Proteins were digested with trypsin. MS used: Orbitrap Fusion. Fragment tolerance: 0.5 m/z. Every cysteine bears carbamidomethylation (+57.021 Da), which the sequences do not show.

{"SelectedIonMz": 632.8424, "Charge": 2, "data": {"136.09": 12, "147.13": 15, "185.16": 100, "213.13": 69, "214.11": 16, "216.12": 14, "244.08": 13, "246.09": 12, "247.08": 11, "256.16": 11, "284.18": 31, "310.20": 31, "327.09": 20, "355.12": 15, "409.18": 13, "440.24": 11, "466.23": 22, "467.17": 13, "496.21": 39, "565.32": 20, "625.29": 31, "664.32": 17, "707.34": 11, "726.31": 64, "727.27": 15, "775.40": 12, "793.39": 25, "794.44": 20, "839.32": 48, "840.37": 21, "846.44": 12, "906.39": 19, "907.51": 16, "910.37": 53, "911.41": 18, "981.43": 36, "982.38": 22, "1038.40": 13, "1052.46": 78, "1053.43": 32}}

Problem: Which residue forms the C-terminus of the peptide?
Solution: Lysine, written K.

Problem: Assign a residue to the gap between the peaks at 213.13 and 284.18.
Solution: The gap comes to 71.05. The residue that fits is alanine (A), residue mass 71.04.

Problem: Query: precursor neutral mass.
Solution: Neutral mass = 2 × (m/z − 1.00728) = 1263.670 Da.

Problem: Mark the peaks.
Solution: 147.13: y1 +K | 310.20: y2 +Y | 496.21: y4 +GE | 625.29: y5 +E | 726.31: y6 +T | 839.32: y7 +L | 910.37: y8 +A | 981.43: y9 +A | 1052.46: y10 +A | 213.13: b2 +VL | 284.18: b3 +A | 355.12: b4 +A | 409.18: b5-NH3 | 185.16: a2 | 256.16: a3 | 136.09: Imm-Y | 727.27: y6 isotope | 840.37: y7 isotope | 911.41: y8 isotope | 982.38: y9 isotope | 1053.43: y10 isotope

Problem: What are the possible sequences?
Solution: VLAAALTEGEYK
ID confidence: 99%
Next best: none close